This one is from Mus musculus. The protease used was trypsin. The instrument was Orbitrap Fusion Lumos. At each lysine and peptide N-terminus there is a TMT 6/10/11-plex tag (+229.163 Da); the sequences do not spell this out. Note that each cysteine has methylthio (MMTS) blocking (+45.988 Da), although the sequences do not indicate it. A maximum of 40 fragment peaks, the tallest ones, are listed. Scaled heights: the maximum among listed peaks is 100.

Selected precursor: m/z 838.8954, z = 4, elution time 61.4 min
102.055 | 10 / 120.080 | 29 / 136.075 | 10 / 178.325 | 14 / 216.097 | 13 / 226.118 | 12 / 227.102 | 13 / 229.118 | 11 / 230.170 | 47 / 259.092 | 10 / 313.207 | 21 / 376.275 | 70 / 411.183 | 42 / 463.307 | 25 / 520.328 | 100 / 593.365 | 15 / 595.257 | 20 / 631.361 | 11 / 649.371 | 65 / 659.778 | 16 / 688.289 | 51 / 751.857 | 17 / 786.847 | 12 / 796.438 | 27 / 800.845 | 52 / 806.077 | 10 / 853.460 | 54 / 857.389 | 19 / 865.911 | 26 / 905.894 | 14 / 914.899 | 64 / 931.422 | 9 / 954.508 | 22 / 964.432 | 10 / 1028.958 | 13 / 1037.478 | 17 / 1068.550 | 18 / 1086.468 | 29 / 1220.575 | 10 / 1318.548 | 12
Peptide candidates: {"T[Phospho]PGATGHEEEGPQLDVEDLNTGFEGSK": "98%"}
Chemical formula: C134[13C]8H221N34[15N]2O55P; Calculated mass: 3351.5550 Da; Intensity explained: 91%; Backbone bonds with an ion: 19 of 26; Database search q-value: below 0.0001; Measured neutral mass: 3351.552 Da
Peak assignments:
* 102.055 = imm(E)
* 120.080 = imm(F)
* 216.097 = int. NT
* 226.118 = int. PQ
* 229.118 = int. LD
* 230.170 = cleaved tag
* 259.092 = int. EE
* 376.275 = y1
* 411.183 = b1
* 463.307 = y2
* 520.328 = y3
* 595.257 = b9²⁺
* 631.361 = y4-H2O
* 649.371 = y4
* 659.778 = b10²⁺
* 688.289 = b11²⁺
* 751.857 = b13-H3PO4²⁺
* 796.438 = y5
* 800.845 = b13²⁺
* 853.460 = y6
* 857.389 = b14²⁺
* 865.911 = b15-H3PO4²⁺
* 905.894 = b15-H2O²⁺
* 914.899 = b15²⁺
* 931.422 = b7
* 954.508 = y7
* 964.432 = b16²⁺
* 1028.958 = b17²⁺
* 1037.478 = b18-H3PO4²⁺
* 1068.550 = y8
* 1086.468 = b18²⁺
* 1220.575 = b10-H3PO4
* 1318.548 = b10